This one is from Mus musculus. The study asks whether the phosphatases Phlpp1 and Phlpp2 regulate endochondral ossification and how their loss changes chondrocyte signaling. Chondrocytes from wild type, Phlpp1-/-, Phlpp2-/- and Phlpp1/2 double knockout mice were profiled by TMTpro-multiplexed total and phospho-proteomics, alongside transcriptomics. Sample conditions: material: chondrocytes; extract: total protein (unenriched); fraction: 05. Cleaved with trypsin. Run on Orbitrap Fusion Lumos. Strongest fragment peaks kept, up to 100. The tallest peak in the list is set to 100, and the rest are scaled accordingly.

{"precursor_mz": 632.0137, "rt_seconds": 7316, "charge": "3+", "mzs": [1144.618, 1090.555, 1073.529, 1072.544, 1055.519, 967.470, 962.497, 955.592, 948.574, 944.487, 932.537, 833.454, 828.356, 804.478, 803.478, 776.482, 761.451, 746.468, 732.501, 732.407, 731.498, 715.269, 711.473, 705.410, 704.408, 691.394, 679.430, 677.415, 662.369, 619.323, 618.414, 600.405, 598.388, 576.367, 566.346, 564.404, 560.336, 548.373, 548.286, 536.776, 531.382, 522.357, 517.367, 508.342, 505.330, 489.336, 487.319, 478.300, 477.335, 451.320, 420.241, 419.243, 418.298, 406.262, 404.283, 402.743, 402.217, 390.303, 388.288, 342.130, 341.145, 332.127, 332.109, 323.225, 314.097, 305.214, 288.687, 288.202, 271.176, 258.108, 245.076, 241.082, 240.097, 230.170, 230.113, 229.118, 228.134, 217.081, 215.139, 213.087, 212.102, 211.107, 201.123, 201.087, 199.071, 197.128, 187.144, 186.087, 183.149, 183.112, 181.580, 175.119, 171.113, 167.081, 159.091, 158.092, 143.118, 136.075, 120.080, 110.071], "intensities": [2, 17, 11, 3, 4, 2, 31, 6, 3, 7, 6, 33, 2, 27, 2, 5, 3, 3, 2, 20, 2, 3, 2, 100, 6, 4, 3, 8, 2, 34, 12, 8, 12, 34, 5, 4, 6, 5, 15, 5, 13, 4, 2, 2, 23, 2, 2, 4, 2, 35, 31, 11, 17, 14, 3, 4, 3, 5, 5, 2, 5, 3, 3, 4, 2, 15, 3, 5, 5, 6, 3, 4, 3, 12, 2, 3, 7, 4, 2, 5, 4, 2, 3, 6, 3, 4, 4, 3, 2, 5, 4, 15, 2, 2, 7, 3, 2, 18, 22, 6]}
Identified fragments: 175.119 is y1+ +R; 288.202 is y2+ +I; 419.243 is y3+ +M; 548.286 is y4+ +E; 619.323 is y5+ +A; 732.407 is y6+ +L; 833.454 is y7+ +T; 962.497 is y8+ +E; 1090.555 is y9+ +Q; 406.262 is b1+ +[TMTpro]-T; 505.330 is b2+ +V; 576.367 is b3+ +A; 705.410 is b4+ +E; 804.478 is b5+ +V; 932.537 is b6+ +Q; 158.092 is y1-NH3+; 271.176 is y2-NH3+; 402.217 is y3-NH3+; 944.487 is y8-H2O+; 1072.544 is y9-H2O+; 1073.529 is y9-NH3+; 536.776 is y9-H2O++; 487.319 is b2-H2O+; 1144.618 is b8-H2O+; 477.335 is a2+; 548.373 is a3+; 677.415 is a4+; 776.482 is a5+; 143.118 is internal VA-CO; 171.113 is internal VA; 187.144 is internal TL-CO; 197.128 is internal TL-H2O; 201.087 is internal AE; 201.123 is internal EV-CO; 211.107 is internal EV-H2O; 215.139 is internal TL; 228.134 is internal VQ; 229.118 is internal EV; 230.113 is internal QE-CO; 240.097 is internal QE-H2O; 258.108 is internal QE; 332.127 is internal AEM; 305.214 is tag ion
Best candidate: [TMTpro]-TVAEVQETLAEMIR (99%)
Calculated mass: 1893.0202 Da | Share of listed intensity explained: 60% | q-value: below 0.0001 | Protein: Gem-associated protein 5 (Gemin5, Q8BX17) | Position in protein: 1363-1376 | Taxon: Mus musculus